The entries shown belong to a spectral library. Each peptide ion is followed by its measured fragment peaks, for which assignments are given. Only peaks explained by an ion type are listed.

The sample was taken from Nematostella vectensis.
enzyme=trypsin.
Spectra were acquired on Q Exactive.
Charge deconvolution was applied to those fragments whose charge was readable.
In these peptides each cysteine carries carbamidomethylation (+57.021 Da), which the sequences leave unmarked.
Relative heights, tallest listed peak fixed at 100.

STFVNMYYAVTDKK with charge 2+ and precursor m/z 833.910
120.0810[100] immonium F
129.1022[31] y1-H2O
130.0861[4] y1-NH3
136.0756[11] immonium Y
147.1128[12] y1
161.0920[8] a2
171.0766[11] b2-H2O
189.0867[14] b2
214.1181[4] int. VN
217.0821[3] int. TD
218.0973[3] int. NM-CO
219.1496[18] int. FV-CO
221.1279[4] int. TF-CO
244.1307[3] int. DK
246.0897[3] int. NM
247.1443[4] int. FV
249.1239[4] int. TF
257.1979[3] y2-H2O
275.2075[22] y2
318.1447[92] b3-H2O
336.1546[41] b3
361.1853[13] int. FVN
390.2350[4] y3
407.2279[3] a4
409.1569[4] int. NMY
417.2147[3] b4-H2O
435.2243[11] b4
491.2824[26] y4
532.2454[3] b5-NH3
590.3504[12] y5
616.7972[2] y10++
661.3909[21] y6
663.2808[3] b6-NH3
680.3056[3] b6
739.8750[3] y12++
824.4474[37] y7
987.5158[51] y8
1118.5552[34] y9
1215.5656[15] y10-NH3
1232.5972[71] y10
1314.6470[2] y11-NH3
1331.6697[23] y11
ID confidence: 0.99

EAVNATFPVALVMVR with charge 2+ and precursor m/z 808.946
120.0811[9] immonium F
158.0925[1] y1-NH3
173.0919[7] a2
175.1192[6] y1
183.0766[5] b2-H2O
186.0872[6] int. NA
197.1282[6] int. PV
201.0868[20] b2
214.1186[7] int. VN
269.1248[6] int. NAT-H2O
282.1450[6] b3-H2O
285.1556[6] int. AVN
287.1335[3] int. NAT
300.1544[4] b3
396.1896[4] b4-H2O
405.2271[7] y3
442.7731[1] y8++
467.2259[7] b5-H2O
485.2344[5] b5
504.2989[5] y4
568.2699[4] b6-H2O
617.3804[3] y5
688.4178[6] y6
715.3396[6] b7-H2O
787.4851[2] y7
884.5385[100] y8
1031.6073[42] y9
1132.6549[50] y10
1203.6947[18] y11
1317.7354[23] y12
ID confidence: 0.99

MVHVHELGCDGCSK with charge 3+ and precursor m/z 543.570
129.1024[99] y1-H2O
130.0864[42] y1-NH3
147.1128[50] y1
203.1210[90] a2
231.1156[18] b2
234.1454[20] y2
302.6550[13] b5++
368.1748[24] b3
394.1734[16] y3
423.7155[10] b7++
451.1967[34] y4
466.8678[18] y12+++
503.2362[28] int. HVHE
566.2236[33] y5
604.3022[13] b5
622.2683[16] y11-H2O++
705.3500[14] a6
726.2541[15] y6
733.3450[75] b6
783.2755[100] y7
896.3587[27] y8
1025.3972[12] y9
1162.4650[60] y10
1398.5863[55] y12
ID confidence: 0.99